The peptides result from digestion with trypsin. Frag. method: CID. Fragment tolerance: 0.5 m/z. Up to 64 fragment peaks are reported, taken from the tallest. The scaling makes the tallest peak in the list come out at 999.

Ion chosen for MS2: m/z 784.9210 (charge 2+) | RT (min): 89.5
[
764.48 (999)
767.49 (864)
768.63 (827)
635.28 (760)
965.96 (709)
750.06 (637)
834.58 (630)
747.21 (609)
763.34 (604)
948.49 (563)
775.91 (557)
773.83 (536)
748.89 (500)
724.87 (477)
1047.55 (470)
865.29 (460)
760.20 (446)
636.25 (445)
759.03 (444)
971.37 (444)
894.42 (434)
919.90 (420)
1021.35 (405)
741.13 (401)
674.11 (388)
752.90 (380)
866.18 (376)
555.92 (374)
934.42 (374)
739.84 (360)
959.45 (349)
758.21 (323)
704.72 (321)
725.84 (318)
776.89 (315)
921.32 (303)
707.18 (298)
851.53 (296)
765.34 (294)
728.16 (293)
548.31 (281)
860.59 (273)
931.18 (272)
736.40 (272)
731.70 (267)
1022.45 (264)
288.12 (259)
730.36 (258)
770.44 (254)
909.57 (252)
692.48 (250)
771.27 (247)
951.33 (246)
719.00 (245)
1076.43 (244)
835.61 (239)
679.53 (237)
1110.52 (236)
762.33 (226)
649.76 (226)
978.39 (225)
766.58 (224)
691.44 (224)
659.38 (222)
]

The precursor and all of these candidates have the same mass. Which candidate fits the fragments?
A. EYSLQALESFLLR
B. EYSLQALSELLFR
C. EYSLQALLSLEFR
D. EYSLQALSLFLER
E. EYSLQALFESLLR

A, peptide EYSLQALESFLLR. How many b and y ions does each candidate match? 9 for A, 6 for B, 4 for C, 4 for D and 5 for E.

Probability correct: 99%
Labelled peaks:
288.12,y2
548.31,y4
635.28,y5
692.48,b6
764.48,y6
765.34,y6 13C
775.91,parent-H2O++
934.42,b8
948.49,y8
1021.35,b9
1022.45,b9 13C
1076.43,y9